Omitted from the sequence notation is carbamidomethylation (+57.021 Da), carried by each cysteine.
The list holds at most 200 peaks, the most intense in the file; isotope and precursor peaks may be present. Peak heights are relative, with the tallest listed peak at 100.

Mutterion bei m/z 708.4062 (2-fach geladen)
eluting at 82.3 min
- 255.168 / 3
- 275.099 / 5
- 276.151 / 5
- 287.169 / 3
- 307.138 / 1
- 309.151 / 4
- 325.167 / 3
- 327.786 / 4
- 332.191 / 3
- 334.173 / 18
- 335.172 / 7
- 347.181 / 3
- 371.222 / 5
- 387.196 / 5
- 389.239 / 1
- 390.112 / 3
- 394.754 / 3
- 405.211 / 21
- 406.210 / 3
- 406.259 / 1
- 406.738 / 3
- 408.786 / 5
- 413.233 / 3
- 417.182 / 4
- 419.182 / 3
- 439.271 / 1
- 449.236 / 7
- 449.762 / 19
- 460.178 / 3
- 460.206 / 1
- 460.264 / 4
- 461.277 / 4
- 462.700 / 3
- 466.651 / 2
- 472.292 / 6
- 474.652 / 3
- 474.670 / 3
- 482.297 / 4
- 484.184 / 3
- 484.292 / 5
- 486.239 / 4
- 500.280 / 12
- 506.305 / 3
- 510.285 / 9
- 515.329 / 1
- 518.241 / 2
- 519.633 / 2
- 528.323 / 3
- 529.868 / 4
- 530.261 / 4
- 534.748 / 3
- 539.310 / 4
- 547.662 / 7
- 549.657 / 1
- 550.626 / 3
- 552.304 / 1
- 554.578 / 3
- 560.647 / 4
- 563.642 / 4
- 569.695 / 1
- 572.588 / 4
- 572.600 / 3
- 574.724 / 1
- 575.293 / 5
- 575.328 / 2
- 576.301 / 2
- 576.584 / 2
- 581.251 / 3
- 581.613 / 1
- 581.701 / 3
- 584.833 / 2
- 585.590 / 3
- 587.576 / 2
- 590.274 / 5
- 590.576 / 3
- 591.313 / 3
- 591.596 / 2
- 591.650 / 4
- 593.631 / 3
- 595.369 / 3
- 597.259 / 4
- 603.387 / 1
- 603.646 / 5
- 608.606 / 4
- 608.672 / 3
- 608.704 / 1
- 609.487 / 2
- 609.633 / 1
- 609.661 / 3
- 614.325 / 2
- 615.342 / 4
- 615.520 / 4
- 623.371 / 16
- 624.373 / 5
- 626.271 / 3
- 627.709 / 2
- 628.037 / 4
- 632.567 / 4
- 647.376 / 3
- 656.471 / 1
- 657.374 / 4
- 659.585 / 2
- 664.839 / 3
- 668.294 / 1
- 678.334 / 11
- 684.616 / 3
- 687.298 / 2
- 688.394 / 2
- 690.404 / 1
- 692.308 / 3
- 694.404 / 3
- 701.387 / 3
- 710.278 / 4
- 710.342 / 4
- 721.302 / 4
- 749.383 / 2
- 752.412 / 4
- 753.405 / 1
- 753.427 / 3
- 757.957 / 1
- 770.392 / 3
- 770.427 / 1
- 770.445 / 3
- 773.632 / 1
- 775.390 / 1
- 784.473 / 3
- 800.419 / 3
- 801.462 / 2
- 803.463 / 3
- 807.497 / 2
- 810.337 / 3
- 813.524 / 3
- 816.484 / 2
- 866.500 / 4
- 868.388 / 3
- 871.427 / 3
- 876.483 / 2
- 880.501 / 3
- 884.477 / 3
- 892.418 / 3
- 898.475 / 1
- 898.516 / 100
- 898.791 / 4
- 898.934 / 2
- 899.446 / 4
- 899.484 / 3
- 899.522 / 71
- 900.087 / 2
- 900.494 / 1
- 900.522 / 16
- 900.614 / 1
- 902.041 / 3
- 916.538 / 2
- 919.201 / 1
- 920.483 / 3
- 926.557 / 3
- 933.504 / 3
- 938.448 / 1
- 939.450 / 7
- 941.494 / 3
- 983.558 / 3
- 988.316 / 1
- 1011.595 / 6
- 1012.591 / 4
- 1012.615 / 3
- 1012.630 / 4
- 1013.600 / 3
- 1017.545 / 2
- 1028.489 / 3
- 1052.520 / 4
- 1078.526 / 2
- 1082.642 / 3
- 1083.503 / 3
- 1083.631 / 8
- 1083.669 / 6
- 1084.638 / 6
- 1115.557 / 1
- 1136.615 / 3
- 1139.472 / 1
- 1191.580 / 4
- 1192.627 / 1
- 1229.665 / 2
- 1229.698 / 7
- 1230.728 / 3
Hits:
1. SVFALPLLDALEK 99%
PTMs: none | Precursor mass error: -6.6 ppm | Explained intensity: 34% | Bond coverage: 10 of 12 | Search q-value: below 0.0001 | Precursor neutral mass: 1414.798 Da
Fragment ions:
- 276.151: y2
- 332.191: int(FAL)
- 334.173: b3
- 371.222: y3-H2O
- 387.196: b4-H2O
- 389.239: y3
- 405.211: b4
- 406.210: b4 iso1
- 413.233: int(LLDA)
- 449.762: y8(2+)
- 460.264: y4
- 500.280: b5-H2O
- 506.305: y9(2+)
- 510.285: int(PLLDA)
- 575.293: y5
- 576.301: y5 iso1
- 615.342: b6
- 623.371: int(PLLDAL)
- 624.373: int(PLLDAL) iso1
- 688.394: y6
- 801.462: y7
- 880.501: y8-H2O
- 898.516: y8
- 1011.595: y9
- 1012.591: y9 iso1
- 1013.600: y9 iso2
- 1082.642: y10
- 1229.698: y11

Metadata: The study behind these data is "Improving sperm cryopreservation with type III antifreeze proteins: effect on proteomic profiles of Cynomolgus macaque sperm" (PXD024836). Enzymatic digestion was performed using trypsin. Acquisition was done on timsTOF Pro.